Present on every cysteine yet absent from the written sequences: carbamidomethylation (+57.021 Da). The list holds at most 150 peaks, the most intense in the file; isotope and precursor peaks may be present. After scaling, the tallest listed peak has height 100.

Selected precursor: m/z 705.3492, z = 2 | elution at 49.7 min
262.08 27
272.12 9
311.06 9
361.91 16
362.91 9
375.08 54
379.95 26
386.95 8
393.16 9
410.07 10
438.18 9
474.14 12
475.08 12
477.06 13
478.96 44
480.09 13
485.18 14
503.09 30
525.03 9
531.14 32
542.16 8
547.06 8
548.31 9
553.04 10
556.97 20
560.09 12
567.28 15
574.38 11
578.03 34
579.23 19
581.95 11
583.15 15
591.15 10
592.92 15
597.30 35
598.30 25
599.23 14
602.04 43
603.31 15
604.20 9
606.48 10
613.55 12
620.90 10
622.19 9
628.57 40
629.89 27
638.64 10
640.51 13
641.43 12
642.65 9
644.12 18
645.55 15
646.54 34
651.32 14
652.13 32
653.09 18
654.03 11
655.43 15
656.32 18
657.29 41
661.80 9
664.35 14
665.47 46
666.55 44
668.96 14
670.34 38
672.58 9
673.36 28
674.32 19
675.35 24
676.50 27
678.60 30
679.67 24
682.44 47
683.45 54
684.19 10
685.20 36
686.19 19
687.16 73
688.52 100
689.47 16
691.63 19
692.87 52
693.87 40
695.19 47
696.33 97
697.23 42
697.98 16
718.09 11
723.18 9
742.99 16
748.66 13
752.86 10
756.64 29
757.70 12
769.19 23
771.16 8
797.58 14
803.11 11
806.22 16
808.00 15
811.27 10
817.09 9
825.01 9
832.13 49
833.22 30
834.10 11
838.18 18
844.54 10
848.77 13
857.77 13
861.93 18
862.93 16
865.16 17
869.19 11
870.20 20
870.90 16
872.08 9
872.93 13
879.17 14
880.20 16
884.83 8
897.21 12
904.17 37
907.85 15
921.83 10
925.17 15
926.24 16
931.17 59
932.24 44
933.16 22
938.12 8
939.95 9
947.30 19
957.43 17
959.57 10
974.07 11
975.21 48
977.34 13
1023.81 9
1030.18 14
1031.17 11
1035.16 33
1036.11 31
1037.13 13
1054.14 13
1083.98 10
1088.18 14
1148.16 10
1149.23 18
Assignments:
375.08,y3
474.14,y4
531.14,y5
602.04,y6
832.13,y8
931.17,y9
1030.18,y10
597.30,y11++
379.95,b3
478.96,b4
578.03,b5
692.87,b6
808.00,b7
879.17,b8
1035.16,b10
1148.16,b11
361.91,b3-H2O
560.09,b5-H2O
696.33,precursor-H2O++
480.09,b4 M+1
833.22,y8 M+1
932.24,y9 M+1
1031.17,y10 M+1
Candidates, best first:
#1 ESYVVDDAGVLSR: 99%
Chemical formula: C60H96N16O23
Theoretical neutral mass: 1408.6834 Da
Mass error: +0.3 ppm
Bonds covered: 10 of 12
Stretches of unproven order: E1-S2, S12-R13

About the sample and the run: For digestion, trypsin was used. Frag. method: CID. The fragment scans are low resolution (about ±0.5 m/z).